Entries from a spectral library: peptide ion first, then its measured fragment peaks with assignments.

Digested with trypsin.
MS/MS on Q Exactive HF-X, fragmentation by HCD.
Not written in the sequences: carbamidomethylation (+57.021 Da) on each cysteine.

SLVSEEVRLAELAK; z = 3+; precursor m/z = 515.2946
120.0810,5.7
123.1171,32.9
128.1072,3.6
129.1025,14.0 [y1-18]
130.0866,8.9 [y1-17]
143.0942,17.3
145.0498,5.5
147.1129,16.2 [y1]
166.1592,4.3
173.1287,100.0 [a2]
184.1334,9.8
185.1649,3.8
201.1236,32.7 [b2]
202.1076,49.3
216.1232,6.1
218.1501,12.0 [y2]
245.1500,6.4
284.1859,13.3
284.6835,19.9
324.2165,4.0
325.7225,5.6
331.2340,6.3 [y3]
367.2598,4.4
369.1873,4.4
384.7356,6.1
425.7737,4.1
426.2744,4.2
450.2883,3.8 [y8^2]
485.2861,13.4
526.3251,3.9
567.3648,3.9
579.3292,4.7 [y10^2]
622.8459,41.7 [y11^2]
672.3804,54.8 [y12^2]
914.4565,5.8
1013.5245,8.3
1027.5408,3.8
1098.5874,4.6
1126.6085,5.7
1197.6487,5.9
Confidence: confident